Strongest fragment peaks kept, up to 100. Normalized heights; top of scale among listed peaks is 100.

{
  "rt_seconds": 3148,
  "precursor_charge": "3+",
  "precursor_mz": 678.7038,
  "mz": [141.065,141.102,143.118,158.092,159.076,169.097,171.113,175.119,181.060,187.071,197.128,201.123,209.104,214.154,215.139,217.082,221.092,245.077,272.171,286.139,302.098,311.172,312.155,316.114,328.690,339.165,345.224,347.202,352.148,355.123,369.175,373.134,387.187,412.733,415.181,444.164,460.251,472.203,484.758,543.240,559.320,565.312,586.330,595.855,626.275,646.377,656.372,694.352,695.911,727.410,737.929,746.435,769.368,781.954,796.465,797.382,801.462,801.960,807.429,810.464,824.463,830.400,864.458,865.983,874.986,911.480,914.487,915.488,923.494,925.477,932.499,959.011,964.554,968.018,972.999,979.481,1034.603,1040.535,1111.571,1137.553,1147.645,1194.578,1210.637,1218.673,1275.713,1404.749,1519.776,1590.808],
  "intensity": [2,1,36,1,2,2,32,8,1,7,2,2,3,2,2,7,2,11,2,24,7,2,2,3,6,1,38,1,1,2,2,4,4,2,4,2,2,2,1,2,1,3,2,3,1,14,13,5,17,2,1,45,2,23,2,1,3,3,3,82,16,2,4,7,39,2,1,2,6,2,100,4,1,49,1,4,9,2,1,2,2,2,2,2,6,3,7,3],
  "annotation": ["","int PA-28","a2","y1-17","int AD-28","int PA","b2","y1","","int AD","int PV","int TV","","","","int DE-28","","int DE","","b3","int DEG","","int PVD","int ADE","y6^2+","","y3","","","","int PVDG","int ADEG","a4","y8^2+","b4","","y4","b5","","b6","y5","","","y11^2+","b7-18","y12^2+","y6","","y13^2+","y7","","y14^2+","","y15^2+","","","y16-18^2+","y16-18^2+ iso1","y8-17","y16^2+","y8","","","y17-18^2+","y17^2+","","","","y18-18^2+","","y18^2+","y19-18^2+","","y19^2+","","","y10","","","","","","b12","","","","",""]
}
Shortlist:
- VADEGATVTRPLPAPVDGLR (99%)
Chemical formula: C88H148N26O29; Mass error: -0.5 ppm; From protein: Asparaginase (Pden_4244, A1B9W4); Location: 184-203; Species: Paracoccus denitrificans

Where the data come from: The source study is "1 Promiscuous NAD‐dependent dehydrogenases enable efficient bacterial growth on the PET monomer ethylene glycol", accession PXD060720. This one is from Paracoccus denitrificans SD1. Conditions of this sample: material: cells. Proteins were digested with trypsin. Instrument = Orbitrap Exploris 480; fragmentation = HCD.